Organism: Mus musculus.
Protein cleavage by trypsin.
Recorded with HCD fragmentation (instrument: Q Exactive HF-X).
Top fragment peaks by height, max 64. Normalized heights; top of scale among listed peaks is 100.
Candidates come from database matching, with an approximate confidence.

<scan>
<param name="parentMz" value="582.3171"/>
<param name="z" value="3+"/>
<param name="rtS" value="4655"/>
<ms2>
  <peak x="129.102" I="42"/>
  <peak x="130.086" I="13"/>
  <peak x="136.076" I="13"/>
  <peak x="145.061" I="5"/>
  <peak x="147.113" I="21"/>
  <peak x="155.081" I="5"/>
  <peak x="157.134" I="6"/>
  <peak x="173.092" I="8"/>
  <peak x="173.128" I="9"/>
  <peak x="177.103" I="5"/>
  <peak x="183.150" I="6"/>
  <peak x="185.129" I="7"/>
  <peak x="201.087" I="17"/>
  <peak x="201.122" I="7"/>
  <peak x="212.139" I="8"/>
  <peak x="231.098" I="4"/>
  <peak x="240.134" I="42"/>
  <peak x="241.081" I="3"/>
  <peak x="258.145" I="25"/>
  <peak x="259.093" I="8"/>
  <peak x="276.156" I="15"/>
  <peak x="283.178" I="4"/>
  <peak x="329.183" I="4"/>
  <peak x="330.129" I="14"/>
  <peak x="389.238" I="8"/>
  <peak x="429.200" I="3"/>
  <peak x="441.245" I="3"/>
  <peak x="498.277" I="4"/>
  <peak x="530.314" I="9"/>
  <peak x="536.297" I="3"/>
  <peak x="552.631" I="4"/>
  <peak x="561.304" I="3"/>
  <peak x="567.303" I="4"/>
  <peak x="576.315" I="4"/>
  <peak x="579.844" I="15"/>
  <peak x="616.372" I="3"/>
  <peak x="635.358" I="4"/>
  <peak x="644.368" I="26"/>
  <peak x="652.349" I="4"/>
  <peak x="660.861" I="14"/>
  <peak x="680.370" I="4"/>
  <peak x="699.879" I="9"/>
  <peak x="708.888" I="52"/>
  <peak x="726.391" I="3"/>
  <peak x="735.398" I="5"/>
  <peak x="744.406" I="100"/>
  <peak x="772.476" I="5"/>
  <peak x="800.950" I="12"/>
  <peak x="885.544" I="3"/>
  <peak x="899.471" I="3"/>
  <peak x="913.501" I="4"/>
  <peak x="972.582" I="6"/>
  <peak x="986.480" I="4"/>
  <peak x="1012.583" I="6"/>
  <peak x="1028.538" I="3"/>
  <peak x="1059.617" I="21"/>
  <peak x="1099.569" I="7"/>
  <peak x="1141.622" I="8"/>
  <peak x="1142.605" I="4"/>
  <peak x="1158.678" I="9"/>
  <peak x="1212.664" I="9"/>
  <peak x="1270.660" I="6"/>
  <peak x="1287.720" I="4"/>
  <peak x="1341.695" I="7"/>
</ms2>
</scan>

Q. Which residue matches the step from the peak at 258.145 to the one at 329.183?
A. With a residue mass of 71.037, alanine (A) matches the gap of 71.038.

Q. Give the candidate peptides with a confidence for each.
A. GSIAEEVSSIRNILEK [0.99]

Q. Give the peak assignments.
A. {"y1 +K": 147.113, "y2 +E": 276.156, "y3 +L": 389.238, "y5 +NI": 616.372, "y6 +R": 772.476, "y7 +I": 885.544, "y8 +S": 972.582, "y9 +S": 1059.617, "y9²⁺": 530.314, "y10 +V": 1158.678, "y10²⁺": 579.844, "y11 +E": 1287.720, "y11²⁺": 644.368, "y12²⁺ +E": 708.888, "y13²⁺ +A": 744.406, "y14²⁺ +I": 800.950, "b2 +GS": 145.061, "b3 +I": 258.145, "b4 +A": 329.183, "b14²⁺": 735.398, "y1-H2O": 129.102, "y1-NH3": 130.086, "y11-H2O²⁺": 635.358, "y12-H2O²⁺": 699.879, "b3-H2O": 240.134, "b14-H2O²⁺": 726.391, "precursor-H2O³⁺": 576.315, "int IA-CO": 157.134, "int AE-CO": 173.092, "int SI-CO": 173.128, "int IA": 185.129, "int AE": 201.087, "int SI": 201.122, "int EE-CO": 231.098, "int EE-H2O": 241.081, "int EE": 259.093, "int AEE": 330.129, "int AEEV": 429.200}

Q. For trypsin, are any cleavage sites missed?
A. 1, namely after R11.